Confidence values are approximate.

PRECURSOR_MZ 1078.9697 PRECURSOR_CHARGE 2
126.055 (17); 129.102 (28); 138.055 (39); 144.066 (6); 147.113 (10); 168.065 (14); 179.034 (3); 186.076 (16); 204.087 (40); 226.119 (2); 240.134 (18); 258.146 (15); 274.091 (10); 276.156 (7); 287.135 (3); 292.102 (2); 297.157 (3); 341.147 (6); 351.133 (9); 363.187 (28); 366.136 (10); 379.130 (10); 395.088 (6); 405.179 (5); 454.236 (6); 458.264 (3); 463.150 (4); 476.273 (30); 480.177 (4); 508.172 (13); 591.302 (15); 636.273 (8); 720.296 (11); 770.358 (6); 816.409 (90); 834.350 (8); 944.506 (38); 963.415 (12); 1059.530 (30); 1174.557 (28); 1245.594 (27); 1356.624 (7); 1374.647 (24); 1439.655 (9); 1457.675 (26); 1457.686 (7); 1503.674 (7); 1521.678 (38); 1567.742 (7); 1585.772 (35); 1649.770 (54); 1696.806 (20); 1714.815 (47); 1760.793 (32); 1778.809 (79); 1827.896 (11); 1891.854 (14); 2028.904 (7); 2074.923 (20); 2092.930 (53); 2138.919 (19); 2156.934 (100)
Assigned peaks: 147.113 = y1+ +K; 276.156 = y2+ +E; 363.187 = y3+ +S; 476.273 = y4+ +L; 591.302 = y5+ +D; 816.409 = y7+ +PQ; 944.506 = y8+ +K; 1059.530 = y9+ +D; 1174.557 = y10+ +D; 1245.594 = y11+ +A; 1374.647 = y12+ +E; 1521.678 = y13+ +M(+15.99); 1649.770 = y14+ +K; 1778.809 = y15+ +E; 379.130 = b4+; 508.172 = b5+ +E; 636.273 = b6+ +K; 129.102 = y1-H2O+; 258.146 = y2-H2O+; 458.264 = y4-H2O+; 1356.624 = y12-H2O+; 1457.675 = y13-CH4SO+; 1503.674 = y13-H2O+; 1585.772 = y14-CH4SO+; 1714.815 = y15-CH4SO+; 1760.793 = y15-H2O+; 1827.896 = y16-CH4SO+; 351.133 = a4+; 480.177 = a5+; 2156.934 = precursor+; 226.119 = int. PQ; 341.147 = int. PQD; 405.179 = int. EKM(+15.99); 463.150 = int. M(+15.99)EAD
Proposed sequence: GGC(+47.98)IEKM(+15.99)EADDKPQDLSEK - 85%
Molecular formula: C85H141N23O38S2
Calculated monoisotopic mass: 2155.9249 Da
Explained intensity: 69%
Protein match: Serum albumin 2-like (alb2, A0AAD8GJV6)
Location: 314-332
Residues whose order the peaks leave open: G1-I4, P13-Q14

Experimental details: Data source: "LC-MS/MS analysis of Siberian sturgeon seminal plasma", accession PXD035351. The biological material was derived from Acipenser baerii. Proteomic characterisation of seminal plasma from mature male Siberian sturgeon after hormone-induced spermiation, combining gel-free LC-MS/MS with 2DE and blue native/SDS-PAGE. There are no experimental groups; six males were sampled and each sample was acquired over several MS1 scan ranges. The sample: material: seminal plasma; treatment: LH-RH injection. Proteins were cut into peptides with trypsin. The mass spectrometer used for acquisition was Orbitrap Exploris 480.